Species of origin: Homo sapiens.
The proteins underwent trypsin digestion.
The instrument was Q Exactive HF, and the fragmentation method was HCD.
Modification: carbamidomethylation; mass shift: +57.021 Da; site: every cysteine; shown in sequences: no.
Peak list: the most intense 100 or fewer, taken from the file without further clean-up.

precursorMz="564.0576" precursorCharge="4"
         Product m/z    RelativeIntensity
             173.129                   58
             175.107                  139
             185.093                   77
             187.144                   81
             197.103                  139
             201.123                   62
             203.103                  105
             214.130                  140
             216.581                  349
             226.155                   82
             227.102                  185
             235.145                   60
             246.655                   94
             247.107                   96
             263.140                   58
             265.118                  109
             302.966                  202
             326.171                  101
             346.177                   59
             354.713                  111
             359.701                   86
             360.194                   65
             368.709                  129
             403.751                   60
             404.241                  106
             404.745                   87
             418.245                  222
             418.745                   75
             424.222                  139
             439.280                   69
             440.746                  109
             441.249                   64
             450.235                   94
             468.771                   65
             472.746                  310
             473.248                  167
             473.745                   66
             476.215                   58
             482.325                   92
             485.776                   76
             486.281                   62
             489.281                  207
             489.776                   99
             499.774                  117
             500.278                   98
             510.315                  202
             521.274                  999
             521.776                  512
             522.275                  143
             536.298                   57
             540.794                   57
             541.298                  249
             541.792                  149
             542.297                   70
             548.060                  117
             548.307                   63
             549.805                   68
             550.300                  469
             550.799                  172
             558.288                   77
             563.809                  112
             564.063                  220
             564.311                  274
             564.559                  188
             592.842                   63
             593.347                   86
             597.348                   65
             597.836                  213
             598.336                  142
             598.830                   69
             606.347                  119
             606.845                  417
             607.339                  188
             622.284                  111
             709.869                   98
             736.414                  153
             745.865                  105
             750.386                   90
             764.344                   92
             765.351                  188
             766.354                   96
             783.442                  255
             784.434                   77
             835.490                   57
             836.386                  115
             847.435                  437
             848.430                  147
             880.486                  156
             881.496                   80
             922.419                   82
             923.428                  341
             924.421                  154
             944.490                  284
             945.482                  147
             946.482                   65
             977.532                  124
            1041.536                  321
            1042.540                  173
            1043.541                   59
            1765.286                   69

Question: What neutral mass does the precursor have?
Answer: A neutral mass of 2252.201 Da follows from (m/z − 1.00728) × 4.

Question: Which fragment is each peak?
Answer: 622.284 y5; 750.386 y6; 847.435 y7; 424.222 y7++; 944.490 y8; 472.746 y8++; 1041.536 y9; 521.274 y9++; 709.869 y12++; 549.805 y19++++; 214.130 b2; 439.280 b4; 510.315 b5; 736.414 b7; 368.709 b7++; 835.490 b8; 418.245 b8++; 499.774 b9++; 550.300 b10++; 606.845 b11++; 201.123 y2-NH3; 476.215 y4-NH3; 558.288 y5-CH4SO; 783.442 y7-CH4SO; 880.486 y8-CH4SO; 440.746 y8-CH4SO++; 197.103 b2-NH3; 246.655 b5-H2O++; 359.701 b7-H2O++; 360.194 b7-NH3++; 541.298 b10-H2O++; 541.792 b10-NH3++; 597.836 b11-H2O++; 548.060 precursor-CH4SO++++; 226.155 int(PK); 227.102 int(PQ(+0.98)); 235.145 int(VY-CO); 247.107 int(YT-H2O); 263.140 int(VY); 265.118 int(YT); 326.171 int(PQ(+0.98)V); 418.745 b8++ isotope; 441.249 y8-CH4SO++ isotope; 473.248 y8++ isotope; 473.745 y8++ 2nd isotope; 500.278 b9++ isotope; 521.776 y9++ isotope; 522.275 y9++ 2nd isotope; 542.297 b10-NH3++ isotope; 548.307 precursor-CH4SO++++ isotope; 550.799 b10++ isotope; 598.336 b11-H2O++ isotope; 881.496 y8-CH4SO isotope; 1042.540 y9 isotope; 1043.541 y9 2nd isotope

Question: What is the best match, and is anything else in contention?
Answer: {"GRPKAPQ(+0.98)VYTIPPPKEQM(+15.99)AK": "near certain, 98%"}